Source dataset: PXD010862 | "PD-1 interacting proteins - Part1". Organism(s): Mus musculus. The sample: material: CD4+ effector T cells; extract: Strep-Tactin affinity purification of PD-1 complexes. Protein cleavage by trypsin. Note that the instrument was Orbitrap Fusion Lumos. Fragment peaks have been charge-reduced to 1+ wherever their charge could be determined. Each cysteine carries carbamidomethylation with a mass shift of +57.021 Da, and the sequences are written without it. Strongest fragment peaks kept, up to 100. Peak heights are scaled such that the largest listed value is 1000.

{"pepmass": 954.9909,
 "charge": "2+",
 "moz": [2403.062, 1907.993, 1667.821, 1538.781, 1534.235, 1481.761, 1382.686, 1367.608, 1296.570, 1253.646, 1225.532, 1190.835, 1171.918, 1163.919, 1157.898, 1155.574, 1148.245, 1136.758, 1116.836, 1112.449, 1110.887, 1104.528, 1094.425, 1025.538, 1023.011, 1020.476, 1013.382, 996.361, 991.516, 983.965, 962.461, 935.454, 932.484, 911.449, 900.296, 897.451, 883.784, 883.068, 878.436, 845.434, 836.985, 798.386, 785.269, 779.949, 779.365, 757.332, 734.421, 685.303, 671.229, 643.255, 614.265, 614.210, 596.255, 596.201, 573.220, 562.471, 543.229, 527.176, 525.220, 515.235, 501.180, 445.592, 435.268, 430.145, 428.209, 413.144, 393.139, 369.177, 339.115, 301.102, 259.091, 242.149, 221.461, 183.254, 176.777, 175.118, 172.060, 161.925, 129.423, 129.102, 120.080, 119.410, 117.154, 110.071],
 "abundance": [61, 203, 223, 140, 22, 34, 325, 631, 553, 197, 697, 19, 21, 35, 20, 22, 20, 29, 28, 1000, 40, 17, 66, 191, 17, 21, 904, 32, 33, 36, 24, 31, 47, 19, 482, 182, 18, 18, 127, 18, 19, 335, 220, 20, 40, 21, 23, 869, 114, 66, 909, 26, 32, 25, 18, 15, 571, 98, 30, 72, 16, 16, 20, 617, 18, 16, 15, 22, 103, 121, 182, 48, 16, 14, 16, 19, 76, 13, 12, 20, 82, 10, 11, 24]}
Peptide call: IQEGVES(+27.99)LAGYADIFLR
Confidence in the match: 40%
Other possibilities: none
Precursor neutral mass: 1907.967 Da
Peak annotations: y12 = 1382.686 | y15 = 1667.821 | y11 = 1253.646 | y9 = 1025.538 | y14 = 1538.781 | Imm-F = 120.080 | b2 = 242.149 | y13 = 1481.761 | y6 = 734.421 | y3 = 435.268 | y1 = 175.118 | b4 = 428.209